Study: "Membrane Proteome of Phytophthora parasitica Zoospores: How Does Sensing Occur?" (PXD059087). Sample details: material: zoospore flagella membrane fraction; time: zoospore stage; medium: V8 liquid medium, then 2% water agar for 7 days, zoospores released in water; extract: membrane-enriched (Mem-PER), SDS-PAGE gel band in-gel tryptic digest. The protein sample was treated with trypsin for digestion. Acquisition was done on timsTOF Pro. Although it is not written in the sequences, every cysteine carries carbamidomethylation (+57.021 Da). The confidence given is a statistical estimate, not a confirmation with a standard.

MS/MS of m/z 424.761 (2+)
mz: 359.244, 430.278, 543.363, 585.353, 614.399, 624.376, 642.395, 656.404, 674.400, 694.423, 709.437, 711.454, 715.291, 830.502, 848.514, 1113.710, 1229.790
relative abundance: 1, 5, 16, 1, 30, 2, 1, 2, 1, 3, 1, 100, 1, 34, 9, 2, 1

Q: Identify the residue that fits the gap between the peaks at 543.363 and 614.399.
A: The distance between the peaks is 71.036, which fits the residue mass of alanine (A), 71.037.

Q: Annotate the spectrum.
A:
m/z 359.244: y3
m/z 430.278: y4
m/z 543.363: y5
m/z 614.399: y6
m/z 711.454: y7
m/z 674.400: b7
m/z 694.423: y7-NH3
m/z 585.353: b6-H2O
m/z 848.514: p

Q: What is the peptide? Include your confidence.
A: HPALAIAR
Match confidence: 99%

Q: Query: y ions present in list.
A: y3, y4, y5, y6 and y7.

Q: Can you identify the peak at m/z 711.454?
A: The ion y7 gives the peak at m/z 711.454; it corresponds to the last 7 residues (PALAIAR), charge 1+.